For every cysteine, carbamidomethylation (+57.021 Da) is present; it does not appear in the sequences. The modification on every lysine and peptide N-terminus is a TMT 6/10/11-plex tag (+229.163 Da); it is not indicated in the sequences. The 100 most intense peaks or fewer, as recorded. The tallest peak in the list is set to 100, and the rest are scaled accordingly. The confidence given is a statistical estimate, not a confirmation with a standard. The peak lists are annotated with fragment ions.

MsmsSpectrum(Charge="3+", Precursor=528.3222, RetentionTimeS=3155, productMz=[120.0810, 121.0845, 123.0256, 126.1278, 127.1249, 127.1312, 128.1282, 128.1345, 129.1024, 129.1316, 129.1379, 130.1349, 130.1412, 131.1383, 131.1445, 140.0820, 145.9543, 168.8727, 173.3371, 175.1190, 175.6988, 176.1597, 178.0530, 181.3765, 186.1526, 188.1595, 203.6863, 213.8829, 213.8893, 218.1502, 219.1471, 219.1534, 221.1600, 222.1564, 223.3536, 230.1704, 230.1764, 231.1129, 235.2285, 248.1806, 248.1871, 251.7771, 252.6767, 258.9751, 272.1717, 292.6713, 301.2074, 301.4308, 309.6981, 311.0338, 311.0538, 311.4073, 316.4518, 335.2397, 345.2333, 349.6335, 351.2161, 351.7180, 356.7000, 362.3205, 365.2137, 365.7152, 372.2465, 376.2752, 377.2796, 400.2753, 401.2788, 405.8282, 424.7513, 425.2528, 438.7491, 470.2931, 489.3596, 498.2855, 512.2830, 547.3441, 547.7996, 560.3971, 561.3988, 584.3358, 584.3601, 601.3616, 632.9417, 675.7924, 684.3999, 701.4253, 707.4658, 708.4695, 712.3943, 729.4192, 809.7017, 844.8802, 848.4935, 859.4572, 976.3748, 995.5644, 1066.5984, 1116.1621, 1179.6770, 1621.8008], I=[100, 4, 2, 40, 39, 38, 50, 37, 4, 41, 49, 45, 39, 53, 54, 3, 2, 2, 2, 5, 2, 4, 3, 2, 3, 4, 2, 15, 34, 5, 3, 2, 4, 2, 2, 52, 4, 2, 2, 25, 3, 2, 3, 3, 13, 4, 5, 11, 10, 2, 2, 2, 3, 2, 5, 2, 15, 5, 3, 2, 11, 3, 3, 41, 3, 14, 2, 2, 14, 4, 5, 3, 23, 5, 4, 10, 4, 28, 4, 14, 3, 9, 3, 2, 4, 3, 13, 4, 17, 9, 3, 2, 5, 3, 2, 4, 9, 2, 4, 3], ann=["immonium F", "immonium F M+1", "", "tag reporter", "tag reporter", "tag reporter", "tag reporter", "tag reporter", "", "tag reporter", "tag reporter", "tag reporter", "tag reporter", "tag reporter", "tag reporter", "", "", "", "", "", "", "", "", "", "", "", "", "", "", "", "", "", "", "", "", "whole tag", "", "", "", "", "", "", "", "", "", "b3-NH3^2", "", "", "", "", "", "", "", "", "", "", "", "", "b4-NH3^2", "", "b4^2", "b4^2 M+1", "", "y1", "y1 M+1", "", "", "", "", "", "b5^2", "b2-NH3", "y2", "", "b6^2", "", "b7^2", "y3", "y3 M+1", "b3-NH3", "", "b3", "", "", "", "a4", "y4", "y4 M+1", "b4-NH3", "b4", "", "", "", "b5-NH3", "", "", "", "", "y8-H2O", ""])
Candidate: RTNQFFAIK (prob. 0.99)
Modified residues: only the fixed ones
Chemical formula: C68[13C]8H121N17[15N]2O17
Error: +3.2 ppm
Matched intensity: 72%
Taxon: Mus musculus
Precursor neutral mass: 1581.945 Da
Order taken from the database: R1-N3

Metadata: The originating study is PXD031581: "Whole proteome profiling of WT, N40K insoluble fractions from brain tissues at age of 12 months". Sample organism: Mus musculus. Insoluble proteome of hippocampus from 12-month-old wild-type and N40K transgenic mice (splicing-related Alzheimer's disease model) was profiled to find protein changes in insoluble fractions. Samples were TMT-multiplexed and fractionated by basic pH reverse-phase chromatography before LC-MS/MS. Cleaved with trypsin. Note that the data were acquired on Q Exactive HF with HCD fragmentation.